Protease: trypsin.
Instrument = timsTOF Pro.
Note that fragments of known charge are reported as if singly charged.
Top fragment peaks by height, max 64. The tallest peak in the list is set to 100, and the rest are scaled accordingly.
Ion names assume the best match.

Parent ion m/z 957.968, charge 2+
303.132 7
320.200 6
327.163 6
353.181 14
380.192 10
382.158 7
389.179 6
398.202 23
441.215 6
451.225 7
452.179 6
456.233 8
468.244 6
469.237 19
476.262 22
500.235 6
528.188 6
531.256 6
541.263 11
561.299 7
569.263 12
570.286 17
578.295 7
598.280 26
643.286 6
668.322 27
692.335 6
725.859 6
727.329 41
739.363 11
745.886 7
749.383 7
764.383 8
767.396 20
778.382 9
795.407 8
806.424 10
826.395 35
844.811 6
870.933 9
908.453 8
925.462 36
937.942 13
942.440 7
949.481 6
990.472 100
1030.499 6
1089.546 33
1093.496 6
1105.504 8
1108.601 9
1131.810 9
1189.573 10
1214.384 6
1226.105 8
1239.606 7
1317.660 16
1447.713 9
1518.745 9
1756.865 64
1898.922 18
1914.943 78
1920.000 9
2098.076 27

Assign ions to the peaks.
327.163: b4
380.192: b5-H2O
398.202: b5
451.225: b6-H2O
469.237: b6
570.286: a7
578.295: y5
598.280: b7
727.329: b8
764.383: y6
826.395: b9
925.462: b10
990.472: y8
1089.546: y9
1317.660: y11
1756.865: y16

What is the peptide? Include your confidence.
ASPAAAEEVVPEWASC[+57.0215]LK
Match probability: 99%

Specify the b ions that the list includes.
b4, b5, b6, b7, b8, b9 and b10.

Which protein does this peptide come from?
Synaptopodin (SYNPO, Q8N3V7), residues 684 to 701.